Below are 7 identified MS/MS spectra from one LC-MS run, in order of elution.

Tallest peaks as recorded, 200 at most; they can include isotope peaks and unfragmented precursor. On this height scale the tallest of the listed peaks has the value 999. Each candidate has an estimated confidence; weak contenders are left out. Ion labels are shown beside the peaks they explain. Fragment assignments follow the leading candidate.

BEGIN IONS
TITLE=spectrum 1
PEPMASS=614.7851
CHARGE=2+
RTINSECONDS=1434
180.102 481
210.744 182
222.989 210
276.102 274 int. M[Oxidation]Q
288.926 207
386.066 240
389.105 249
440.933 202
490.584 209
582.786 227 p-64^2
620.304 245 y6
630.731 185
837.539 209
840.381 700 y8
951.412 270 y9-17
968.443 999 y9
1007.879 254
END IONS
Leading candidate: IM[Oxidation]QGYSSEAAR 90%
Bonds covered: 3 of 10
Source protein: LipD protein, putative (CT2049, Q8KAV2)
Residues whose order the peaks leave open: I1-M2, G4-Y5, S6-R11

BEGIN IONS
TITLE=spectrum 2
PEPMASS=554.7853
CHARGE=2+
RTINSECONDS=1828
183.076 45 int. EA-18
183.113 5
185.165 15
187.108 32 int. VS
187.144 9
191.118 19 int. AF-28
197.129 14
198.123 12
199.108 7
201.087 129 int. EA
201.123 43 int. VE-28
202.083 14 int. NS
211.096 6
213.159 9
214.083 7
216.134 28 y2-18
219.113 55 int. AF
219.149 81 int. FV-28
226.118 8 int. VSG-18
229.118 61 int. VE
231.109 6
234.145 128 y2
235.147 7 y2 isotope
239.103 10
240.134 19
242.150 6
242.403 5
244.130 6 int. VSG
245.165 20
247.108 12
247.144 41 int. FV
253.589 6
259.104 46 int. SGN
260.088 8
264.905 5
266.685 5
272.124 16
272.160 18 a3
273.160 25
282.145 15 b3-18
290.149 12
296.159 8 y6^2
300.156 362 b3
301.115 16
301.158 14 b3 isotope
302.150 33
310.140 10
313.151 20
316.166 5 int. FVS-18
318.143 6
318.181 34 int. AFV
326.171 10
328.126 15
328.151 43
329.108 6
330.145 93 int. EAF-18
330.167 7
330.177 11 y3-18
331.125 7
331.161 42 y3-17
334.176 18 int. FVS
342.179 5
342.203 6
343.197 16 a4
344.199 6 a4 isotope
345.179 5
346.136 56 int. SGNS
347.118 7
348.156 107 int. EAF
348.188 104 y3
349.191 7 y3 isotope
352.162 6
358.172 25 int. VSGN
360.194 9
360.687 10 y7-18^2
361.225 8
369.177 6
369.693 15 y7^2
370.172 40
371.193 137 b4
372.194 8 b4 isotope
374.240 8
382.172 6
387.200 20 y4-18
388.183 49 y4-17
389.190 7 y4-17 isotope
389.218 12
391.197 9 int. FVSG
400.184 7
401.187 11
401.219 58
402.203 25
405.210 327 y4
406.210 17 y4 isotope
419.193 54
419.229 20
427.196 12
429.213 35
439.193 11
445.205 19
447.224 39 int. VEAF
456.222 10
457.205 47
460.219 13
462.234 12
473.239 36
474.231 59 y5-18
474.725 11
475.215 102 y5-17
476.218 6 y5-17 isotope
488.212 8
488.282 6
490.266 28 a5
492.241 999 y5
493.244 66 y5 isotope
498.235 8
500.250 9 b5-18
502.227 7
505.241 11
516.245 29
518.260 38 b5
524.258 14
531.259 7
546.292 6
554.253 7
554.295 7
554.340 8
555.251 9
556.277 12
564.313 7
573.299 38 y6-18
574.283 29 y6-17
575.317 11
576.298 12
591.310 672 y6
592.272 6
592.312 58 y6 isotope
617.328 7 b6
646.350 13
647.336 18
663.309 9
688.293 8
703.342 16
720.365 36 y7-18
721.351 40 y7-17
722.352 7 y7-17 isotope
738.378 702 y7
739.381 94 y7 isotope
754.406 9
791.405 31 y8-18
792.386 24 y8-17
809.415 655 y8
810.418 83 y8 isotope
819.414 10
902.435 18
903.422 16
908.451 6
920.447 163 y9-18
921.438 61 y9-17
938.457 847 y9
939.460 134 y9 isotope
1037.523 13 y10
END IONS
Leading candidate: AVEAFVSGNSK 99%
Bonds covered: 9 of 10
Source protein: Transcriptional regulator, putative (CT0903, Q8KDZ1)
Residues whose order the peaks leave open: S10-K11

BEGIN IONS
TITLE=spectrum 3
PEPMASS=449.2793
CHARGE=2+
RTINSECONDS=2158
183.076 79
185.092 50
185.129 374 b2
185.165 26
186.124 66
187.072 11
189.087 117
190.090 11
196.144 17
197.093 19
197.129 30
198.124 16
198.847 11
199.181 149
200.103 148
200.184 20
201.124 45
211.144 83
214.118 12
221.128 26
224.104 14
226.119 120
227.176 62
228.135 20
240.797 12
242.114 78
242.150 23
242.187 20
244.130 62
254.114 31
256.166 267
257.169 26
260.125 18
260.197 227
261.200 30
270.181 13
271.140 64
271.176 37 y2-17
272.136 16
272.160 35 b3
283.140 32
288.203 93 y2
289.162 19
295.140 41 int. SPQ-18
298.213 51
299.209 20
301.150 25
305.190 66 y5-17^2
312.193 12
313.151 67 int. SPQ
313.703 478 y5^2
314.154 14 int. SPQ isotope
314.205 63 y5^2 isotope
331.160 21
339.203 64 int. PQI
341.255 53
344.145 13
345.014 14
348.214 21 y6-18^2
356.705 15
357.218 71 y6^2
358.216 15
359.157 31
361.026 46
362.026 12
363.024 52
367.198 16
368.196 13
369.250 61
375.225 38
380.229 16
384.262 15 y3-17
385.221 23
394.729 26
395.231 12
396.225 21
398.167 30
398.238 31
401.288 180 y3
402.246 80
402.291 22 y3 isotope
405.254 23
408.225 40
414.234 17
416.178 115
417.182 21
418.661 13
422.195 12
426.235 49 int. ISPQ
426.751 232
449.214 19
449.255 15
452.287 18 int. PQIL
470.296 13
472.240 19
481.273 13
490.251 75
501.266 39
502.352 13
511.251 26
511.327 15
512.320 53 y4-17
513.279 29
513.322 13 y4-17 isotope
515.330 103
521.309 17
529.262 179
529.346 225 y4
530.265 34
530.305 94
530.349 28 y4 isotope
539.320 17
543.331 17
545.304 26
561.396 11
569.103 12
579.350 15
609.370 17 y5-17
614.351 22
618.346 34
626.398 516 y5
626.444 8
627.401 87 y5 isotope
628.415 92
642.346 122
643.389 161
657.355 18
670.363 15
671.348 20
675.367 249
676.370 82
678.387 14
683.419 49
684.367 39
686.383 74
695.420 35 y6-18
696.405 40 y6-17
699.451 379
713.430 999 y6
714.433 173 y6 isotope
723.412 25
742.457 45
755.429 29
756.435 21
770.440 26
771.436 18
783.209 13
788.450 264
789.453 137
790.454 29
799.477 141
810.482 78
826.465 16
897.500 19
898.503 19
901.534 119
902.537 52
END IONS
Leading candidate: AISPQILR 99%
Bonds covered: 5 of 7
Source protein: FAD-dependent thymidylate synthase (thyX, Q8KC72)
Residues whose order the peaks leave open: A1-I2, L7-R8

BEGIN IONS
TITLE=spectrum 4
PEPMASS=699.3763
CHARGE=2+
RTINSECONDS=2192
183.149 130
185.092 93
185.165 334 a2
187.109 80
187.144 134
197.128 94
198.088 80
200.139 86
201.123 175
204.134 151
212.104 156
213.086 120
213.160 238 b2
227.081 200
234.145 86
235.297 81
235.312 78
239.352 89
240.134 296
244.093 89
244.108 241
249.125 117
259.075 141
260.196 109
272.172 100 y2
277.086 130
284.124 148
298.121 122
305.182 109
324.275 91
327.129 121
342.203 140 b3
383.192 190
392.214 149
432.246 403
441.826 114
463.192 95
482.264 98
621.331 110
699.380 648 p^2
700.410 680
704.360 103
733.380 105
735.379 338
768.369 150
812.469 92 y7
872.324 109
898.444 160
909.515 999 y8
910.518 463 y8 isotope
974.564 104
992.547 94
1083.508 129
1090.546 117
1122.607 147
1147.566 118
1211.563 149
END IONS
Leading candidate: IVEM[Oxidation]PLGEQLPR 90%
Bonds covered: 5 of 11
Source protein: Hydrogenase expression/formation protein HypE (hypE, Q8KBJ5)
Residues whose order the peaks leave open: I1-V2, L6-L10, P11-R12

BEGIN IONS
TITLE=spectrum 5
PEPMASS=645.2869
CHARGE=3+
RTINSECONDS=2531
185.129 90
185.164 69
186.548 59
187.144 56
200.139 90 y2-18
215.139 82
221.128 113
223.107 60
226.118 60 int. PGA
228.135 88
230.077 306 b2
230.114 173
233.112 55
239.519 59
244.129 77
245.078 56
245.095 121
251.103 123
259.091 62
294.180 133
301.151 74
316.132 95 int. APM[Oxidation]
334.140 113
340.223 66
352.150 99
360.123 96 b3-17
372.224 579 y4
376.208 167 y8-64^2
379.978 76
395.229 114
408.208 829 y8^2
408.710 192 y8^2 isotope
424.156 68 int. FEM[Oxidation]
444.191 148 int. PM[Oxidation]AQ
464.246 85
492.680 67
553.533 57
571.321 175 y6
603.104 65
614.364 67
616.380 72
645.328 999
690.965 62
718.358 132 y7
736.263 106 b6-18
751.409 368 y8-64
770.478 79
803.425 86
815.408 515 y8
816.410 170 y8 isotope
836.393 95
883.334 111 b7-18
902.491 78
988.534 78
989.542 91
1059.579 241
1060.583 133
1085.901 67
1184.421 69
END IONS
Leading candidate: DNFEM[Oxidation]TFFAPM[Oxidation]AQPGAK 90%
Bonds covered: 5 of 16
Source protein: Sulfide-quinone reductase (CT1087, Q8KDG3)
Residues whose order the peaks leave open: D1-N2, F3-A9, A12-Q13, P14-K17

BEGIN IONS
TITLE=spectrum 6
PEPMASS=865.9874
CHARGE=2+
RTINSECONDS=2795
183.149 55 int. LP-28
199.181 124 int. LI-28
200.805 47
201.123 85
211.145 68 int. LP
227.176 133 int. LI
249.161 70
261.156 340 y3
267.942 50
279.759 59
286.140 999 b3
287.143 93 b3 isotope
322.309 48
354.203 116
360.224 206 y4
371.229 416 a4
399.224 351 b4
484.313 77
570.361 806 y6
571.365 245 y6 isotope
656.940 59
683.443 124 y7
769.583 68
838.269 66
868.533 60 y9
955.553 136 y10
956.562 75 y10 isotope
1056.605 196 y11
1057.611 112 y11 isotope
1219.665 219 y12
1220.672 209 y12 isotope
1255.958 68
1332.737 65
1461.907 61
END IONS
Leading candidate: IGDLIYTSGQLPLVGGK 99%
Bonds covered: 10 of 16
Source protein: Endoribonuclease L-PSP/chorismate mutase-like domain-containing protein (CT1173, Q8KD81)
Residues whose order the peaks leave open: I1-D3, G9-Q10, P12-L13, G15-K17

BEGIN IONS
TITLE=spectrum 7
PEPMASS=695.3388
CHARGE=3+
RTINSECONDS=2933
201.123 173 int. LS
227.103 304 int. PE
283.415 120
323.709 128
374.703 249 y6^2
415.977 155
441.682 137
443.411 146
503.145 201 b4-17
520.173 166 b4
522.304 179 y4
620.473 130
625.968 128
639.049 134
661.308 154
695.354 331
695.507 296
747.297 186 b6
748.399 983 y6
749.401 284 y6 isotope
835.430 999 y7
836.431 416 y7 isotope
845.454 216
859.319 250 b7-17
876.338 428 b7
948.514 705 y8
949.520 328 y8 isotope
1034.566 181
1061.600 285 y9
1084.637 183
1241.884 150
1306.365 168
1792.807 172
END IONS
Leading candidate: QM[Oxidation]EDINEFILSPEVTFR 99%
Bonds covered: 8 of 16
Source protein: arsenite-transporting ATPase (CT0348, Q8KFH8)
Residues whose order the peaks leave open: Q1-D4, I5-N6, P12-E13, V14-R17

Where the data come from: Organism(s): Chlorobaculum tepidum TLS. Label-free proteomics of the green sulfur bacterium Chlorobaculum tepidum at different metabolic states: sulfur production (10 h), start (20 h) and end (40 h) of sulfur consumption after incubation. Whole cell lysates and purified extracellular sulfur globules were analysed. Sample details: material: extracellular sulfur globules; time: 20 hours post incubation. The digesting enzyme was trypsin. The peptide ions were fragmented by HCD.